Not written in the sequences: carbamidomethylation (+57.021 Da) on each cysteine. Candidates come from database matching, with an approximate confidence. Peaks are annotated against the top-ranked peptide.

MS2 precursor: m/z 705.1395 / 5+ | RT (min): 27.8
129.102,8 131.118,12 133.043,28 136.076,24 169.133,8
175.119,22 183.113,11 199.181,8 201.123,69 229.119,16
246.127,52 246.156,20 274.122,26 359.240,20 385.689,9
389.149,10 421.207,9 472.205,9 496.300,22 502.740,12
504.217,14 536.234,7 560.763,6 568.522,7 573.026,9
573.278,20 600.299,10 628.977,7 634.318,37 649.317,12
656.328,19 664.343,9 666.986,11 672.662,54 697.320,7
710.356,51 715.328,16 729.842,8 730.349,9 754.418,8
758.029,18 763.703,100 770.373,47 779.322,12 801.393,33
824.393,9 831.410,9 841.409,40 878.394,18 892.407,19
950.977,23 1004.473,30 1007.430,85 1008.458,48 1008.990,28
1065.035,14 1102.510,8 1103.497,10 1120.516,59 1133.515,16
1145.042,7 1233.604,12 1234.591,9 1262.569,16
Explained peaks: 175.12 is y1 +R, 246.16 is y2 +A, 359.24 is y3 +L, 496.30 is y4 +H, 656.33 is y5 +C, 770.37 is y6 +N, 385.69 is y6^2+, 841.41 is y7 +A, 421.21 is y7^2+, 1004.47 is y8 +Y, 502.74 is y8^2+, 1133.52 is y9 +E, 1262.57 is y10 +E, 729.84 is y12^2+ +PV, 950.98 is y16^2+, 634.32 is y16^3+, 672.66 is y17^3+ +D, 1065.04 is y18^2+ +L, 710.36 is y18^3+, 1145.04 is y19^2+ +C, 763.70 is y19^3+, 801.39 is y20^3+ +L, 229.12 is b2 +N[+0.9840]L, 472.21 is b4 +NE, 600.30 is b5 +K, 715.33 is b6 +D, 878.39 is b7 +Y, 1007.43 is b8 +E, 504.22 is b8^2+, 1120.52 is b9 +L, 560.76 is b9^2+, 1233.60 is b10 +L, 697.32 is b11^2+ +C, 824.39 is y7-NH3, 1102.51 is b9-H2O, 1103.50 is b9-NH3, 201.12 is a2, 246.13 is LC-CO internal, 274.12 is LC internal, 389.15 is CLD internal, 536.23 is EKDY internal, 133.04 is C(cam) immonium, 136.08 is Y immonium, 730.35 is y12^2+ 13C
Likeliest peptide: N[+0.9840]LNEKDYELLCLDGTRKPVEEYANCHLAR (98%)
Chemical formula: C150H237N43O51S2 | Mass error: -2.9 ppm | Matched intensity: 80% | Bonds covered: 22 of 28 | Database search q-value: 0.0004 | From protein: Serotransferrin (TF, P02787) | Protein positions: 572-600 | Protein's organism: Homo sapiens | Precursor neutral mass: 3520.661 Da

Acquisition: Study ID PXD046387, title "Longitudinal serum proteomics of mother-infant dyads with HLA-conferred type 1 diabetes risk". Species of origin: Homo sapiens. Conditions of this sample: material: serum; clinical group: HLA-conferred type 1 diabetes risk; time: time of delivery. Proteolysis was carried out with trypsin. Spectra from Q Exactive HF, fragmentation method HCD.